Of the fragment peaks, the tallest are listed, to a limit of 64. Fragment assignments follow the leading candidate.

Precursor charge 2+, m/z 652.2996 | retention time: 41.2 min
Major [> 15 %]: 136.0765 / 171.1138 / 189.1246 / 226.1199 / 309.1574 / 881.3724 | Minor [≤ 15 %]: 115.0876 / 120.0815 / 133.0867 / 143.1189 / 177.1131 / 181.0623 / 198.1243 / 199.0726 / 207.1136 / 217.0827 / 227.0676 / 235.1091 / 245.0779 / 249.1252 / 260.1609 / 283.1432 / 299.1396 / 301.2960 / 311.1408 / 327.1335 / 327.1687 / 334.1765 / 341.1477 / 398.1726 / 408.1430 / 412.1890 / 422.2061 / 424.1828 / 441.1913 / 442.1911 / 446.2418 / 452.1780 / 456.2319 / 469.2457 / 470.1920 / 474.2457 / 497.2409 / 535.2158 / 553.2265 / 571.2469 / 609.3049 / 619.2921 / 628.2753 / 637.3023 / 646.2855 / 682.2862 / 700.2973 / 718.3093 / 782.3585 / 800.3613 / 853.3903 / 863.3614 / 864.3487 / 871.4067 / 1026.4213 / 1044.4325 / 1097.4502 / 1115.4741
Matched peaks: y2 +VA = 189.1246; y3 +A = 260.1609; b2 +ED = 245.0779; b4 +PQ = 470.1920; b6 +TF = 718.3093; b7 +Y = 881.3724; b8 +Y = 1044.4325; b9 +A = 1115.4741; y2-18 = 171.1138; b2-18 = 227.0676; b4-18 = 452.1780; b5-18 = 553.2265; b6-18 = 700.2973; b7-18 = 863.3614; b7-17 = 864.3487; b8-18 = 1026.4213; a2 = 217.0827; internal-PQ-28 = 198.1243; internal-YA-28 = 207.1136; internal-PQ = 226.1199; internal-YA = 235.1091; internal-TF = 249.1252; internal-FY-28 = 283.1432; internal-YY-28 = 299.1396; internal-PQT-18 = 309.1574; internal-FY = 311.1408; internal-YY = 327.1335; internal-PQT = 327.1687; internal-YAV = 334.1765; internal-DPQ = 341.1477; internal-YYA = 398.1726; internal-TFY = 412.1890; internal-YYAV = 497.2409; internal-PQTFY = 637.3023; internal-PQTFYY = 800.3613; immonium F = 120.0815; immonium Y = 136.0765
Match: EDPQTFYYAVA 0.99
Molecular formula: C61H82N12O20 | Matched intensity: 77% | Backbone bonds with an ion: 6 of 10 | Neutral mass: 1302.585 Da | Specificity: one end was not made by the enzyme | Residues the ladder does not order: E1-D2, P3-Q4, T5-F6, V10-A11

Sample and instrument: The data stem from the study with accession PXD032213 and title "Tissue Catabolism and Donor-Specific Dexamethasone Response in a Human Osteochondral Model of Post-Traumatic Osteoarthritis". Source species: Homo sapiens. Conditions of this sample: material: explant culture medium; clinical group: normal (Collins grade 0-1); treatment: no treatment; time: pooled medium days 3-21; medium: low-glucose phenol red-free DMEM. The proteins underwent trypsin digestion. Spectra were recorded on Q Exactive HF-X using HCD fragmentation.